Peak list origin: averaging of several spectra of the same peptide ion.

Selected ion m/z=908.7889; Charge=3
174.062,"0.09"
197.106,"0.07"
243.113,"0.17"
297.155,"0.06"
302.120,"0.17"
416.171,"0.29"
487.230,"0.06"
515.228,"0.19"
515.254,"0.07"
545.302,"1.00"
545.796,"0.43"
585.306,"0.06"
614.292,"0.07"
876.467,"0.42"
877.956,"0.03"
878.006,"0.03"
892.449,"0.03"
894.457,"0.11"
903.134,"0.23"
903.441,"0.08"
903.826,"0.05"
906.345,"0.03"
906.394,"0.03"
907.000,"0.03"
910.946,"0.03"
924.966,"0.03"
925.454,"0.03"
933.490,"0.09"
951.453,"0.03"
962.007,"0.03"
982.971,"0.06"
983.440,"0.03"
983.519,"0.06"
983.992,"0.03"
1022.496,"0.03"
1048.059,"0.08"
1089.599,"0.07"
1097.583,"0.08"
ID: (ac)-MQNVVEVEPGRPAADGRPSVGPTYR (0.90)
Modified residues: acetylation on the N-terminus; Elemental formula: C116H186N36O38S; Bonds covered: 8 of 24; Order not shown by the fragments: E6-D15, G16-R17, P18-V20, G21-R25
Fragment assignments:
mz,ion
174.062,b1
243.113,internal QN
297.155,y5++
302.120,b2
416.171,b3
515.228,b4
545.302,y10++
545.796,y10++ 13C
614.292,b5
876.467,y8
903.134,parent-NH3+++
924.966,b17++
925.454,b17++ 13C
933.490,y18-NH3++
982.971,y19-NH3++
1089.599,y10

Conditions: The sample was obtained from Zea mays. Precursor fragmentation: CID.